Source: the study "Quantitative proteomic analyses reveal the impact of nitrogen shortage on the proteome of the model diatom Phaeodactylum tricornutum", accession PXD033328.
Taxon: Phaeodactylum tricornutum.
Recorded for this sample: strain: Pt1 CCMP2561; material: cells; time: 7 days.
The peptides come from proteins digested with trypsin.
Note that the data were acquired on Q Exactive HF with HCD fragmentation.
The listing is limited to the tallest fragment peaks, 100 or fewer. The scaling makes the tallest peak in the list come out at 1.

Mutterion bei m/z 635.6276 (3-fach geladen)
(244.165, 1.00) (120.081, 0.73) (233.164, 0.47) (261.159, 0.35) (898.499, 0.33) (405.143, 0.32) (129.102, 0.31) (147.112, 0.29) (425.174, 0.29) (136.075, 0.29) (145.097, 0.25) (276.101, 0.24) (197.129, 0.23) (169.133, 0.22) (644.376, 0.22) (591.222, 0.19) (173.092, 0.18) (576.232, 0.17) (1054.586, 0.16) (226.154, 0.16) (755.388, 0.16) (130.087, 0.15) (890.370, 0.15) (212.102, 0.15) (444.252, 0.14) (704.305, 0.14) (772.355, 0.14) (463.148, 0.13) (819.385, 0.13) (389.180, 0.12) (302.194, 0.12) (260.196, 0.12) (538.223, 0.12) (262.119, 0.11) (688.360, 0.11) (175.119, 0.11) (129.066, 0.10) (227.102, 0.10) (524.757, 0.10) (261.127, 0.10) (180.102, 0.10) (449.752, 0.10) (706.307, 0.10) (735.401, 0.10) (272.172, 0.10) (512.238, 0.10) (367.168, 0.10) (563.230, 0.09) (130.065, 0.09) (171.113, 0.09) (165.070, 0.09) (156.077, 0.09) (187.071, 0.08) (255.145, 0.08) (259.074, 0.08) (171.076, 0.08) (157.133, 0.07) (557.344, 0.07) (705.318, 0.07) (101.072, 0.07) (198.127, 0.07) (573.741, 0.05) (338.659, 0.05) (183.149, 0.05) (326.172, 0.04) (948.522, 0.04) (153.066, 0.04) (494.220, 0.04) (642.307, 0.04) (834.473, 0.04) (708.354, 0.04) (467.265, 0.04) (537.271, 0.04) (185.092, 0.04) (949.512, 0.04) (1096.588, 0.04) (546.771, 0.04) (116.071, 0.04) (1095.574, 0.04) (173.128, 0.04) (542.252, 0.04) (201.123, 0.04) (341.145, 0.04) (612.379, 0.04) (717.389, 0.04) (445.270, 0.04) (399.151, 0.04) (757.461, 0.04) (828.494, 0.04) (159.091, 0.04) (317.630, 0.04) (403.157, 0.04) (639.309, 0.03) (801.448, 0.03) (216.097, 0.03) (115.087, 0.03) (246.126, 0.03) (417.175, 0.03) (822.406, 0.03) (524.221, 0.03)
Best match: M(+15.99)QEWLADPVLM(+15.99)EADPK
How sure: 0.99
Runners-up: none close
Molecular formula: C83H129N19O28S2 | Calculated monoisotopic mass: 1903.8696 Da | Cleavages seen: 10 of 15 | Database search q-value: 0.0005 | Source protein: Aconitate hydratase B (PHATRDRAFT_26290, B7FUR4) | Residues: 761-776 | Organism: Phaeodactylum tricornutum | Measured neutral mass: 1903.861 Da | Residues whose order the peaks leave open: M1-Q2, A6-D7, P8-V9, M11-A13
Assignments:
ion	m/z
y1	147.112
y2	244.165
y3²⁺	180.102
y6	706.307
y7	819.385
b2	276.101
b3	405.143
b4	591.222
b5	704.305
b7	890.370
y1-H2O	129.102
y1-NH3	130.087
y2-H2O	226.154
y6-CH4SO	642.307
y7-CH4SO	755.388
b2-CH4SO	212.102
b2-NH3	259.074
b3-CH4SO	341.145
a4	563.230
int M(+15.99)EAD	463.148
imm. Q	101.072
imm. W	159.091